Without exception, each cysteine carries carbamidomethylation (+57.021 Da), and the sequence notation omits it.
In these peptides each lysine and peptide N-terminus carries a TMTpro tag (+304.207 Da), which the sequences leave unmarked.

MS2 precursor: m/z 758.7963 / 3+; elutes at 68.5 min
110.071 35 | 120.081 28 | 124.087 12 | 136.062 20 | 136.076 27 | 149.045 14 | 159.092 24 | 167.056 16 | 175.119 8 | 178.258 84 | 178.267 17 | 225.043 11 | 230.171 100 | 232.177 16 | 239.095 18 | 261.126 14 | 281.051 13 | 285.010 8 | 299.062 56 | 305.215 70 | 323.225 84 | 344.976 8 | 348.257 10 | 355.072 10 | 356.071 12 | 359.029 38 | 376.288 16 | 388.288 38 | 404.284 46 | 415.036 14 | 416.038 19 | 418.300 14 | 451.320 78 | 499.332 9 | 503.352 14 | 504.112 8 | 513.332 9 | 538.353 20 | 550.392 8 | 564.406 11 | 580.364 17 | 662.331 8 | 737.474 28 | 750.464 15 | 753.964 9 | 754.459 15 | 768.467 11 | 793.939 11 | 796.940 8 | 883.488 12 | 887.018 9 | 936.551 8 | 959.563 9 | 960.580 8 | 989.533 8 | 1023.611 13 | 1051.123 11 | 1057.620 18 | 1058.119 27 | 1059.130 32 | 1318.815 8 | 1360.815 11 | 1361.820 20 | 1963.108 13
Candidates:
  VVGAQSLKDMVSK	99%
Elemental formula: C82[13C]21H179N19[15N]6O28S | Calculated mass: 2273.3599 Da | Precursor error: +3.2 ppm | Matched intensity: 21% | Protein's organism: Mus musculus | Observed mass: 2273.367 Da | Residues whose order the peaks leave open: G3-K8, M10-V11
Assignments:
y1	451.320
y2	538.353
y4	768.467
y5	883.488
b1	404.284
b2	503.352
b9^2	753.964
a1	376.288
whole tag	305.215
b9^2 M+1	754.459

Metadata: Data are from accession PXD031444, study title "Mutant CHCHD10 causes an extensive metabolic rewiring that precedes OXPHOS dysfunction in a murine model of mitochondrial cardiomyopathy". Sample species: Mus musculus. Recorded for this sample: material: heart. Peptides were produced with trypsin as the protease. MS2 spectra: HCD, acquired on Orbitrap Fusion Lumos.